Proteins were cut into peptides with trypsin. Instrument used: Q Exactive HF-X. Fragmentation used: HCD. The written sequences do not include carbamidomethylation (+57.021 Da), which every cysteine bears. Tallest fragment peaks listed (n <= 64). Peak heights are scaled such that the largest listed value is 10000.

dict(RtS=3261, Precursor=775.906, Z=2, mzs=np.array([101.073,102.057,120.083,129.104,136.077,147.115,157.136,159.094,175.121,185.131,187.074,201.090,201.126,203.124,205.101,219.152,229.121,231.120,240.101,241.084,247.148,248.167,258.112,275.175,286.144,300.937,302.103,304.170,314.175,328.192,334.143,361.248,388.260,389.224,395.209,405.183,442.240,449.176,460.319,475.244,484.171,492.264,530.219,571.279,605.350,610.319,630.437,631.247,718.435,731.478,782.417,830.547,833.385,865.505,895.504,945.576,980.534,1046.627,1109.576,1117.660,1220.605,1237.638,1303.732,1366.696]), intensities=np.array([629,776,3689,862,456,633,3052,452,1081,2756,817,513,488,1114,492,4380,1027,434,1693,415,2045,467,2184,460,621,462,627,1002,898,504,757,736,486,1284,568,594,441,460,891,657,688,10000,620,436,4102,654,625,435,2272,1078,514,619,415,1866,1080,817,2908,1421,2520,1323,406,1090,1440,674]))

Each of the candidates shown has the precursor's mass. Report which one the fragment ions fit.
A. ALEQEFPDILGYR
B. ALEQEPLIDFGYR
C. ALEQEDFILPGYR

Option C. b and y ions matched to peaks: 8 for A, 9 for B and 12 for C.

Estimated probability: 0.99
Fragment ions:
101.073,Imm-Q
102.057,Imm-E
120.083,Imm-F
136.077,Imm-Y
157.136,a2
175.121,y1
185.131,b2
240.101,internal-EQ-H2O
258.112,internal-EQ
314.175,b3
395.209,y3
442.240,b4
492.264,y4
571.279,b5
605.350,y5
610.319,y10-H2O++
718.435,y6
833.385,b7
865.505,y7
980.534,y8
1109.576,y9
1220.605,y10-NH3
1237.638,y10